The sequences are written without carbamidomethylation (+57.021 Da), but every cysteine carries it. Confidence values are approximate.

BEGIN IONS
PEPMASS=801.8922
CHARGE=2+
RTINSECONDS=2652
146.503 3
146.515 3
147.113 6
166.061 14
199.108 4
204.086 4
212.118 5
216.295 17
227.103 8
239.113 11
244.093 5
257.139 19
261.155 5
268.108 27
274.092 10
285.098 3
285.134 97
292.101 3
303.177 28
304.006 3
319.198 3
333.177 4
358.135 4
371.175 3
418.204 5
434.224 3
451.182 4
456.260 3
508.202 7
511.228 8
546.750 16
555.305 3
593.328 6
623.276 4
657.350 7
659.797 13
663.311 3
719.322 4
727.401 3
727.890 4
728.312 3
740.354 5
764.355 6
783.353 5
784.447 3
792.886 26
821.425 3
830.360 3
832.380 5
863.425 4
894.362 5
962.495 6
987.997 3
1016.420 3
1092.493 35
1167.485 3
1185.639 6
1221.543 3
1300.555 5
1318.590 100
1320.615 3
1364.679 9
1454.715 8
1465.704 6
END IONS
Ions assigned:
| m/z | ion |
|---|---|
| 147.11 | y1 |
| 239.11 | b2 |
| 261.16 | y2 |
| 623.28 | b6-18 |
| 663.31 | y5 |
| 740.35 | b7 |
| 764.36 | y6 |
| 792.89 | parent-18^2+ |
| 863.43 | y7 |
| 962.50 | y8 |
| 1364.68 | y12 |
| 1465.70 | y13 |
Likeliest peptide: HTSESVVVTCLENK
Assignment confidence: probable, 90%
PTMs: only the fixed ones; Molecular formula: C66H111N19O25S; Precursor error: -1.3 ppm; Backbone bonds with an ion: 8 of 13; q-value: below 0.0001; Protein: Crystallin beta-gamma domain containing 3 (CRYBG3, G3MZ11); Location: 582-595; Protein's organism: Bos taurus; Precursor neutral mass: 1601.770 Da; Order taken from the database: S3-V6, C10-E12
Probably mixed in: FHPEPYGLEDDQR/2 at m/z 801.86, with b2 285.13, y2 303.18, y3 418.20, b4 511.23, y7 832.38, y9 1092.49, y11 1318.59

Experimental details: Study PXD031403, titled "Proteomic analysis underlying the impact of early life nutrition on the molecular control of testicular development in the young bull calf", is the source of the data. This one is from Bos taurus. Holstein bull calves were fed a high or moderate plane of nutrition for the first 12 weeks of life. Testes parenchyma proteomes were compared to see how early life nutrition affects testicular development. Cleaved with trypsin. Measured on Q Exactive (HCD).